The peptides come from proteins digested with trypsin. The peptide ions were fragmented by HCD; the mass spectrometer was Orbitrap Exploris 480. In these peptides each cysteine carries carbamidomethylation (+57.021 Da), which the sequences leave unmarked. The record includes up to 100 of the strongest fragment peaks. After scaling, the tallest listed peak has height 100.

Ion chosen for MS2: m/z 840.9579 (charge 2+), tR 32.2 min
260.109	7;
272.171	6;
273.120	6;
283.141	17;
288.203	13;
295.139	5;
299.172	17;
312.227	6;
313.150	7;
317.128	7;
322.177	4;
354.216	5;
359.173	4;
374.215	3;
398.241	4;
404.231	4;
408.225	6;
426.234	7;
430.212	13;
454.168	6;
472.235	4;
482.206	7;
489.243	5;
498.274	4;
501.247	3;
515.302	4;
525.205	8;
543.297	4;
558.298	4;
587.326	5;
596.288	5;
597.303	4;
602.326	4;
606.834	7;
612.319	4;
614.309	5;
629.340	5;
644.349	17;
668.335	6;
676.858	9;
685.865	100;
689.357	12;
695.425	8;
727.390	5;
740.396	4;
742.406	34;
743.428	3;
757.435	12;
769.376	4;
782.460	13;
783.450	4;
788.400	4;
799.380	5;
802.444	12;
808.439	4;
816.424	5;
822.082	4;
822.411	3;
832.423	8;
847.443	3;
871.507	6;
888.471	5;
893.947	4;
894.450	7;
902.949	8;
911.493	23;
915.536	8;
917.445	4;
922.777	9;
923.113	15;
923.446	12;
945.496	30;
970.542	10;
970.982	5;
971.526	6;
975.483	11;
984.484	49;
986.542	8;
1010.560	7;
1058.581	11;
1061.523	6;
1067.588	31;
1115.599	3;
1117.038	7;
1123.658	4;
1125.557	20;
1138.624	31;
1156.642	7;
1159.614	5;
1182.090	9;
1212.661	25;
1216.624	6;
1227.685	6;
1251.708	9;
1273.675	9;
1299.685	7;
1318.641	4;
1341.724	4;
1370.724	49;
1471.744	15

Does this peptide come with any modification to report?
No, there is none to report.

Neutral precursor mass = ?
It is 1679.901 Da, since (m/z − 1.00728) × 2 gives that value.

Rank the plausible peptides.
ALNMLAGVESPAAALPR
ID confidence: very strong, 99%

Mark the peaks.
272.17: y2 | 299.17: b3 | 430.21: b4 | 515.30: a5 | 543.30: b5 | 597.30: b6-NH3 | 695.43: y7 | 782.46: y8 | 911.49: y9 | 1010.56: y10 | 1067.59: y11 | 1138.62: y12 | 1251.71: y13

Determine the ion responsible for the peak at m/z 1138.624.
The peak at m/z 1138.624 is y12: the last 12 residues (AGVESPAAALPR), charge 1+.

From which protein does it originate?
General secretion pathway protein L (MXAN_2504, Q1D9F0), residues 425 to 441.

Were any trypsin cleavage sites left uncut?
No missed sites.

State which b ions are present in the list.
b3, b4 and b5.